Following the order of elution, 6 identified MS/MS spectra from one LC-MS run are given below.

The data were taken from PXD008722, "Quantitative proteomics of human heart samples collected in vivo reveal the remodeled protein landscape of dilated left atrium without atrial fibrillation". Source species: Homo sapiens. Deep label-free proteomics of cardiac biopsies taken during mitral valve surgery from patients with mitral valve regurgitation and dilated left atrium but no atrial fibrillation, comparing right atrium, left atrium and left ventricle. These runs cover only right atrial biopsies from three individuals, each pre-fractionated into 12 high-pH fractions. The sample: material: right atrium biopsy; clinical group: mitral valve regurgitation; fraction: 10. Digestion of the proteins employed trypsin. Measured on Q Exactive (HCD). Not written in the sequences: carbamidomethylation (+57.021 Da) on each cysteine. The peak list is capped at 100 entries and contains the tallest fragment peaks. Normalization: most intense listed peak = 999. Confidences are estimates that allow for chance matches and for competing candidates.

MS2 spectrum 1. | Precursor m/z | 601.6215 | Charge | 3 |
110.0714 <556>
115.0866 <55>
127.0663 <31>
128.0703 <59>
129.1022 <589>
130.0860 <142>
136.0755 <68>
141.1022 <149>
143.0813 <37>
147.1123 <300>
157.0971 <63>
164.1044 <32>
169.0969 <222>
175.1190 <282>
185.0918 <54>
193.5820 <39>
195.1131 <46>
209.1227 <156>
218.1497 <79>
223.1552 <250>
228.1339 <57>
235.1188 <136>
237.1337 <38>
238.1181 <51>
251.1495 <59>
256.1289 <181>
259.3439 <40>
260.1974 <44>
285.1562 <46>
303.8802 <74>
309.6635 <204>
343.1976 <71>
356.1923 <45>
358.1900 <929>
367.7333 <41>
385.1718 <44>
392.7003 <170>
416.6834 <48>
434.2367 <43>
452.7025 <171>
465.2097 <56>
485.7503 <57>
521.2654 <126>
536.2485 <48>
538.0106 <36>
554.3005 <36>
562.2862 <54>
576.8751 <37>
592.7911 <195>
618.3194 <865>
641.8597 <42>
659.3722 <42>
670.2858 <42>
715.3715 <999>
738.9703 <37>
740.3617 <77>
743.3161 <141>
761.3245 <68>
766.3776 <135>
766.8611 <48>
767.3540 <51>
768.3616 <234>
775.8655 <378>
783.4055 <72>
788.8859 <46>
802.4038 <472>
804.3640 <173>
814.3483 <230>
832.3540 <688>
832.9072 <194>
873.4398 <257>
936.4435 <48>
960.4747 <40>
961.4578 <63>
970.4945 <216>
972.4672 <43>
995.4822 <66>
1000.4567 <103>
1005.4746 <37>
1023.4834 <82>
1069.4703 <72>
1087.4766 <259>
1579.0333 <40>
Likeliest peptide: EAM[+15.9949]RAEGAPASPPSTGTR selected as M+1
Reliability: 99%
Competing matches: n/a
Fragment matches: AP-28 internal at 141.10, SP-28 internal at 157.10, AP internal at 169.10, y1 at 175.12, SP internal at 185.09, PP internal at 195.11, PAS-18 internal at 238.12, PAS internal at 256.13, y6^2+ at 309.66, y7^2+ at 358.19, y8-18^2+ at 392.70, b8^2+ at 416.68, y4 at 434.24, b9^2+ at 465.21, y10^2+ at 485.75, y5 at 521.27, y6 at 618.32, y7 at 715.37, b7-18 at 743.32, b7 at 761.32, b8-64 at 768.36, y8 at 802.40, a8 at 804.36, b8-18 at 814.35, b8 at 832.35, y9 at 873.44, y10 at 970.49, b10 at 1000.46, b11-64 at 1023.48, b11-18 at 1069.47, b11 at 1087.48

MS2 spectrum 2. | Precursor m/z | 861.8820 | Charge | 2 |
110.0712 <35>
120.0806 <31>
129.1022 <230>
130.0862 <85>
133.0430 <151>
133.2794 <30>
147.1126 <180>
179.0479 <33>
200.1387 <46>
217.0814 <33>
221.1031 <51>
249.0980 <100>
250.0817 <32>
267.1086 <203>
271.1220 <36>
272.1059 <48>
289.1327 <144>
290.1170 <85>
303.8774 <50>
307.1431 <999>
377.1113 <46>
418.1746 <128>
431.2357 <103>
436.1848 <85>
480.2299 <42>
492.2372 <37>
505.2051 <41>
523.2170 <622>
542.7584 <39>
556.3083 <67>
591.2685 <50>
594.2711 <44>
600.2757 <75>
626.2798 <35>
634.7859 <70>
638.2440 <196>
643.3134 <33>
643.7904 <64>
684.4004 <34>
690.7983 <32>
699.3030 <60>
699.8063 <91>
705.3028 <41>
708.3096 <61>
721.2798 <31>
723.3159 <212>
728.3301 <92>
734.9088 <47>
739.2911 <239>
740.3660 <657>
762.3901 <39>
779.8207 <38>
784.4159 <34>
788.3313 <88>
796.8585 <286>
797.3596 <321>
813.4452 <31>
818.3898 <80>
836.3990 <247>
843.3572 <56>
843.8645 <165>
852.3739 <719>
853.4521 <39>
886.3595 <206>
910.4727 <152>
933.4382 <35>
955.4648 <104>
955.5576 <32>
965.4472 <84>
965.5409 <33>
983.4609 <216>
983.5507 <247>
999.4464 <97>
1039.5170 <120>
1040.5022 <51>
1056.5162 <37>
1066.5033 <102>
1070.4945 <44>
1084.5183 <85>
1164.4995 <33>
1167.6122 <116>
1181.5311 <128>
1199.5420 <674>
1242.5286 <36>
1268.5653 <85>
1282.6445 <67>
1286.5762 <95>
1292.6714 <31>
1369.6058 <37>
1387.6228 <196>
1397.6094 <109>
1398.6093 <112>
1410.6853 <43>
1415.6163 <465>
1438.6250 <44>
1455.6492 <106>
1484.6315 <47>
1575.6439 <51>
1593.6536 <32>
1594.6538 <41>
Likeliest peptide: EHGRNELFTDSECK selected as M+1
Reliability: 99%
Competing matches: n/a
Fragment matches: imm. H at 110.07, imm. F at 120.08, y1-18 at 129.10, y1-17 at 130.09, imm. C(cam) at 133.04, y1 at 147.11, TD internal at 217.08, b2-18 at 249.10, b2 at 267.11, y2-18 at 289.13, y2-17 at 290.12, y2 at 307.14, SEC internal at 377.11, y3-18 at 418.17, y3 at 436.18, b4 at 480.23, b8^2+ at 492.24, y4-18 at 505.21, y4 at 523.22, b9^2+ at 542.76, b10-18^2+ at 591.27, b5 at 594.27, b10^2+ at 600.28, b11-18^2+ at 634.79, y5 at 638.24, b11^2+ at 643.79, b12-18^2+ at 699.30, b12-18^2+ isotope at 699.81, b6-18 at 705.30, b12^2+ at 708.31, y6-18 at 721.28, b6 at 723.32, y12^2+ at 728.33, y6 at 739.29, b13-17^2+ at 779.82, b13^2+ at 788.33, y13^2+ at 796.86, y13^2+ isotope at 797.36, b7-18 at 818.39, b7 at 836.40, precursor-18^2+ at 852.37, y7 at 886.36, b8 at 983.46, y8 at 999.45, a9 at 1056.52, b9-18 at 1066.50, b9 at 1084.52, b10-18 at 1181.53, b10 at 1199.54, y10 at 1242.53, b11-18 at 1268.57, b11 at 1286.58, a12 at 1387.62, b12-18 at 1397.61, b12-18 isotope at 1398.61, b12 at 1415.62, y12-17 at 1438.63, y12 at 1455.65, b13 at 1575.64

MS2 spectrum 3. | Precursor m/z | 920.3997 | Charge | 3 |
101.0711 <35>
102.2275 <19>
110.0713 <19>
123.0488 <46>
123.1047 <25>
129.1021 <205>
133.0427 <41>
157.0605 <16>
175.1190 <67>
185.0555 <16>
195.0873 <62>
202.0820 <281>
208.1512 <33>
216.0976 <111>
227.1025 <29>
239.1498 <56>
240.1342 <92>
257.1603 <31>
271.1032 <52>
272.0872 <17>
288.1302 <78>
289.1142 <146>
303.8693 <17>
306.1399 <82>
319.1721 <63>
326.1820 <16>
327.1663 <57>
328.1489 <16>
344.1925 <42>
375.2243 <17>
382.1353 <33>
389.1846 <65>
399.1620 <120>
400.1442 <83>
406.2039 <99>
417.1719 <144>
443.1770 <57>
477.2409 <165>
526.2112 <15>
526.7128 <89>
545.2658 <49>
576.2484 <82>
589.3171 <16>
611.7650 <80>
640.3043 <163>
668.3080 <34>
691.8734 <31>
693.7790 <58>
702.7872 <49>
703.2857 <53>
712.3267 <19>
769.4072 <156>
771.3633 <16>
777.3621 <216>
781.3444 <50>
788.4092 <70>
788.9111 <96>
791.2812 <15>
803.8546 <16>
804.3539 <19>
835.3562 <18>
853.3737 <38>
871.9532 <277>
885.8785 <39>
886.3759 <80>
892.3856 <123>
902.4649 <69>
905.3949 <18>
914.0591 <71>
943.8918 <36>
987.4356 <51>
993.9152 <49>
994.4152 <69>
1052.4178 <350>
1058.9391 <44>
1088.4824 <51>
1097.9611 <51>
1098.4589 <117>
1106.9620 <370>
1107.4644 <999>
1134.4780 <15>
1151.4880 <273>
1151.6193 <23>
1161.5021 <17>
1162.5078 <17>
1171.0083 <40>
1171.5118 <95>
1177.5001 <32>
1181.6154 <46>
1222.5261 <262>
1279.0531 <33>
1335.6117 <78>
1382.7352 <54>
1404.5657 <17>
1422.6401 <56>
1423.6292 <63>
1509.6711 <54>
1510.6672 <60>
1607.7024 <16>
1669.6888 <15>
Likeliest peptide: SNSQKPETDTCSSLAVCDHYASGSR selected as M+2
Reliability: 99%
Competing matches: n/a
Fragment matches: imm. Q at 101.07, imm. H at 110.07, imm. C(cam) at 133.04, y1 at 175.12, b2-17 at 185.06, b2 at 202.08, SQ internal at 216.10, PE internal at 227.10, QK internal at 257.16, b3-18 at 271.10, b3-17 at 272.09, b3 at 289.11, y3 at 319.17, SQK-18 internal at 326.18, PET internal at 328.15, SQK internal at 344.19, y7^2+ at 389.18, b4-18 at 399.16, b4-17 at 400.14, y4 at 406.20, b4 at 417.17, PETD internal at 443.18, y5 at 477.24, y9^2+ at 526.71, b5 at 545.27, y10^2+ at 576.25, y11^2+ at 611.77, y6 at 640.30, y12^2+ at 668.31, b13-18^2+ at 702.79, b13-17^2+ at 703.29, b7 at 771.36, y7 at 777.36, b15^2+ at 803.85, b15^2+ isotope at 804.35, y15^2+ at 835.36, y16^2+ at 885.88, y16^2+ isotope at 886.38, y8 at 892.39, precursor-17^3+ at 914.06, b9 at 987.44, y18^2+ at 993.92, y18^2+ isotope at 994.42, y9 at 1052.42, b10 at 1088.48, y20-18^2+ at 1097.96, y20-17^2+ at 1098.46, y20^2+ at 1106.96, y20^2+ isotope at 1107.46, y10 at 1151.49, y21-17^2+ at 1162.51, y21^2+ at 1171.01, y21^2+ isotope at 1171.51, y11 at 1222.53, y12 at 1335.61, b13-18 at 1404.57, y13 at 1422.64, y14 at 1509.67, y14 isotope at 1510.67, y15 at 1669.69

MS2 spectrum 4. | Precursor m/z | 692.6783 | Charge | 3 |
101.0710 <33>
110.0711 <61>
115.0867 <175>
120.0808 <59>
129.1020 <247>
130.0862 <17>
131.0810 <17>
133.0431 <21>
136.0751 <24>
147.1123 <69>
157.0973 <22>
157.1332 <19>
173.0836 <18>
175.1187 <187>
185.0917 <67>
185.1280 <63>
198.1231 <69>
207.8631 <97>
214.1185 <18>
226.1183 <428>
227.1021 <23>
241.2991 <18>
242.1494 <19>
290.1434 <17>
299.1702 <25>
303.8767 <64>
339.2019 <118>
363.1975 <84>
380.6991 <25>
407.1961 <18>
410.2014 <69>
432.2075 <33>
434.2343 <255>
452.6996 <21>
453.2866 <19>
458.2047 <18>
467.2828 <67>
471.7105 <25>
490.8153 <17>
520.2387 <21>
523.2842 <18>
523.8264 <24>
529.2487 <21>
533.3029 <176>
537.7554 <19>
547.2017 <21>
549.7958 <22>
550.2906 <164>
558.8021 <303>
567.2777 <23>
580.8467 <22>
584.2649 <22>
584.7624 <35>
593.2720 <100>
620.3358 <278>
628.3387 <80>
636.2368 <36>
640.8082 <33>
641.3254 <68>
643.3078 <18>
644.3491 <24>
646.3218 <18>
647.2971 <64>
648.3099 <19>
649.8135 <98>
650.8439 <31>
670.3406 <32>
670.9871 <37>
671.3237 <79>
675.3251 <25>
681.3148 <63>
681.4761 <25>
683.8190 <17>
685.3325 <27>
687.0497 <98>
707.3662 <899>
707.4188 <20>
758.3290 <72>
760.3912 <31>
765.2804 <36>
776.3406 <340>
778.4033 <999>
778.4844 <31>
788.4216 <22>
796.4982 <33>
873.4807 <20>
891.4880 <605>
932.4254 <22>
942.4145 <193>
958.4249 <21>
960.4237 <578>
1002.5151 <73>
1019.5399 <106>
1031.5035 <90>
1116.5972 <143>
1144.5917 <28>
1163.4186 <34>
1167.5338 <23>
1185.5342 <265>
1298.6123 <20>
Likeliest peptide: KTSN[+0.9840]SQEPSPQLASSVASTR
Reliability: 90%
Competing matches: KTSNSQ[+0.9840]EPSPQLASSVASTR - 5%
Fragment matches (first sequence): imm. Q at 101.07, PS-28 internal at 157.10, LA-28 internal at 157.13, y1 at 175.12, PS internal at 185.09, LA internal at 185.13, PQ-28 internal at 198.12, PQ internal at 226.12, EP internal at 227.10, QL internal at 242.15, b3-18 at 299.17, PQL internal at 339.20, y3 at 363.20, y8-18^2+ at 380.70, PSPQ internal at 410.20, b4 at 432.21, y4 at 434.23, b9-18^2+ at 471.71, b10-18^2+ at 520.24, PSPQL internal at 523.28, y5 at 533.30, y11-18^2+ at 549.80, y11-17^2+ at 550.29, y11^2+ at 558.80, b11-18^2+ at 584.26, b11-17^2+ at 584.76, b11^2+ at 593.27, y6 at 620.34, b12-18^2+ at 640.81, b6 at 647.30, b12^2+ at 649.81, y13^2+ at 650.84, b13^2+ at 685.33, y7 at 707.37, b7-18 at 758.33, y8-18 at 760.39, b7 at 776.34, y8 at 778.40, y9-18 at 873.48, y9 at 891.49, a9 at 932.43, b9-18 at 942.41, b9 at 960.42, y10-17 at 1002.52, y10 at 1019.54, y11 at 1116.60, b11-18 at 1167.53, b11 at 1185.53, b12 at 1298.61

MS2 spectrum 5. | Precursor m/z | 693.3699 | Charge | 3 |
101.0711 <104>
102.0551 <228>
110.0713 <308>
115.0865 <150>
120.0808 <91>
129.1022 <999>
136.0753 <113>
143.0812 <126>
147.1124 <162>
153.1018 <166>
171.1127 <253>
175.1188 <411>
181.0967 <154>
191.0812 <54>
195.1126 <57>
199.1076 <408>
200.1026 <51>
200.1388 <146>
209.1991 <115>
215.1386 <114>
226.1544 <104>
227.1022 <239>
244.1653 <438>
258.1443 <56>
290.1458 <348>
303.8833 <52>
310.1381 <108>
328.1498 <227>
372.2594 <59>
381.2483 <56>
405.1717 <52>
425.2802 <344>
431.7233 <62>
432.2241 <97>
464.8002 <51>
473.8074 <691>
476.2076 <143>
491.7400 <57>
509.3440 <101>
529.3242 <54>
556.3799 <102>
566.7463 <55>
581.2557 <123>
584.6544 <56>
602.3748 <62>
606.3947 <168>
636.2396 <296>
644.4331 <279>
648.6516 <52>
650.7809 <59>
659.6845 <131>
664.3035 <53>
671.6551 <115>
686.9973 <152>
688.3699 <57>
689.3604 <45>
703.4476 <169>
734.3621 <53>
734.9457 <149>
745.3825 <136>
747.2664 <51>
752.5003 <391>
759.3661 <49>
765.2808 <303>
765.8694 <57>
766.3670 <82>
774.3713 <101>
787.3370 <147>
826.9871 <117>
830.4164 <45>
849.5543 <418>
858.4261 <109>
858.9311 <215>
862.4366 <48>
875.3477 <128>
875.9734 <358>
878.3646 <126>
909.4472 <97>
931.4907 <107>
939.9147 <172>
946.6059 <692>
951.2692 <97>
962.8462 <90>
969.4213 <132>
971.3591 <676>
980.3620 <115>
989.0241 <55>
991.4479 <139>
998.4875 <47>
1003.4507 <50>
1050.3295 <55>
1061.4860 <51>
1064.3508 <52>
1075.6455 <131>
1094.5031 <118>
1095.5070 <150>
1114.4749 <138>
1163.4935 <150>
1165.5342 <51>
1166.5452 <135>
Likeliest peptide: TPEPSS[+79.9663]PVKEPPPVLAKPK
Reliability: 95%
Competing matches: n/a
Fragment matches: imm. E at 102.06, y1-18 at 129.10, y1 at 147.11, a2 at 171.11, b2-18 at 181.10, b2 at 199.11, y2-18 at 226.15, y2 at 244.17, b3-18 at 310.14, b3 at 328.15, y3 at 372.26, PVLA internal at 381.25, y8^2+ at 425.28, y9^2+ at 473.81, PVLAK internal at 509.34, y10-18^2+ at 529.32, y5 at 556.38, b10^2+ at 566.75, b6-98 at 581.26, y11^2+ at 602.37, PPVLAK internal at 606.39, y18^3+ at 659.68, y14-98^2+ at 734.95, y7 at 752.50, y16-98^2+ at 826.99, y8 at 849.55, b8 at 875.35, y16^2+ at 875.97, b17-17^2+ at 909.45, y17-18^2+ at 931.49, y9 at 946.61, y18^2+ at 989.02, b9 at 1003.45, y10 at 1075.65, b10-18 at 1114.47

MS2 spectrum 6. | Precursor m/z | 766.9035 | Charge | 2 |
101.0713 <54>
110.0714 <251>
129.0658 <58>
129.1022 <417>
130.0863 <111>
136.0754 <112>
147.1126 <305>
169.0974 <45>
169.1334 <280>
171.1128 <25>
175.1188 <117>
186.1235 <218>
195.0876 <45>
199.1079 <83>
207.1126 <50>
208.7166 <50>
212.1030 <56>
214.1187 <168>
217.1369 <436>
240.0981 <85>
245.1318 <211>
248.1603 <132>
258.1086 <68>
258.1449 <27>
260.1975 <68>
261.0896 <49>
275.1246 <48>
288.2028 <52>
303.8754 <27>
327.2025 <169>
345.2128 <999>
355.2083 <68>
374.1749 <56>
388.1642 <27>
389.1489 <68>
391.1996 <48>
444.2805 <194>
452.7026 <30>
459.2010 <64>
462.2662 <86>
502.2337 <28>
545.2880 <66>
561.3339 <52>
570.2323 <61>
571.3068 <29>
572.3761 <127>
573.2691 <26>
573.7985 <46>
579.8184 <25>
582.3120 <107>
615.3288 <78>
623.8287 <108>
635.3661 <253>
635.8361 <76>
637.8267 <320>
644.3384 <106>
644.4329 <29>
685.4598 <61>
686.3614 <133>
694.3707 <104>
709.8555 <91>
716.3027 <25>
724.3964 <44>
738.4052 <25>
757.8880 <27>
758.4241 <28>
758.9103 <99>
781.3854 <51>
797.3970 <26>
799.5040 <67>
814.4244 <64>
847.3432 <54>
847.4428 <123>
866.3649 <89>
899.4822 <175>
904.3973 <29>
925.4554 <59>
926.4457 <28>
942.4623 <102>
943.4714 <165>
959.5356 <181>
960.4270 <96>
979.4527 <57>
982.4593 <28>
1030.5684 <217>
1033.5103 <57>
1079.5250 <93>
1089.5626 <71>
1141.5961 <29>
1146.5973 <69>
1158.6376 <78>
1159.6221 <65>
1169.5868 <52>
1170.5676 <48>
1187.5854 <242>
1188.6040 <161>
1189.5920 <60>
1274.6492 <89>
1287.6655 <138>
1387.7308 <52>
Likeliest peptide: LMEQACNIKVPTK selected as M+1
Reliability: 99%
Competing matches: n/a
Fragment matches: imm. Q at 101.07, y1-18 at 129.10, y1-17 at 130.09, y1 at 147.11, PT-28 internal at 171.11, PT internal at 199.11, a2 at 217.14, EQ-18 internal at 240.10, b2 at 245.13, y2 at 248.16, EQ internal at 258.11, ME internal at 261.09, y3-18 at 327.20, y3 at 345.21, b3 at 374.17, CNI internal at 388.16, MEQ internal at 389.15, y4 at 444.28, ACNI internal at 459.20, b4 at 502.23, y10-17^2+ at 571.31, y5 at 572.38, b5 at 573.27, y10^2+ at 579.82, y11^2+ at 644.34, y6 at 685.46, y12^2+ at 709.86, precursor-17^2+ at 757.89, y7 at 799.50, b7 at 847.34, y8 at 959.54, b8 at 960.43, y9 at 1030.57, y10-17 at 1141.60, y10 at 1158.64, b10-18 at 1169.59, b10-17 at 1170.57, b10 at 1187.59, y11 at 1287.67